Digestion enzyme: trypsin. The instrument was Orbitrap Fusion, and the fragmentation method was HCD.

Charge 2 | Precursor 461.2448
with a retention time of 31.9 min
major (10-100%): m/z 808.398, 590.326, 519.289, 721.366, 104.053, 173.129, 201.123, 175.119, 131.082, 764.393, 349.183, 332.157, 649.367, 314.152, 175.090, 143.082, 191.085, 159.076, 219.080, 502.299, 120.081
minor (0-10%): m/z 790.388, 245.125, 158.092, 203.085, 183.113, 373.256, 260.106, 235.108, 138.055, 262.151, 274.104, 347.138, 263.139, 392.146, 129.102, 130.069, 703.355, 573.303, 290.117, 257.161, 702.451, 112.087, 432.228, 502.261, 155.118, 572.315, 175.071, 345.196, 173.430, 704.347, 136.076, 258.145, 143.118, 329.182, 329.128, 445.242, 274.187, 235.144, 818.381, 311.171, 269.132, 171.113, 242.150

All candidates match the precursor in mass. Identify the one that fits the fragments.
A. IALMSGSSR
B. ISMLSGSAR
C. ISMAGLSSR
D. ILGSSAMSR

Chosen: C (ISMAGLSSR). Count of matched b and y ions: 5 for A, 6 for B, 9 for C and 3 for D.

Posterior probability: 0.99
Fragment ions: 808.398 y8, 590.326 y6, 519.289 y5, 721.366 y7, 104.053 immonium M, 173.129 a2, 201.123 b2, 175.119 y1, 349.183 y3, 332.157 y3-NH3, 314.152 b3-H2O, 175.090 internal MA-CO, 191.085 internal SM-CO, 219.080 internal SM, 790.388 y8-H2O, 245.125 y2-NH3, 158.092 y1-NH3, 203.085 internal MA, 183.113 b2-H2O, 260.106 internal MAG, 262.151 y2, 347.138 internal SMAG, 703.355 y7-H2O, 573.303 b6, 290.117 internal SMA, 112.087 immonium R-NH3, 502.261 y5-NH3, 572.315 y6-H2O, 175.071 internal SS, 704.347 y7-NH3, 258.145 internal GLS, 143.118 internal GL-CO, 329.182 internal AGLS, 445.242 y4-NH3, 171.113 internal GL, 242.150 internal AGL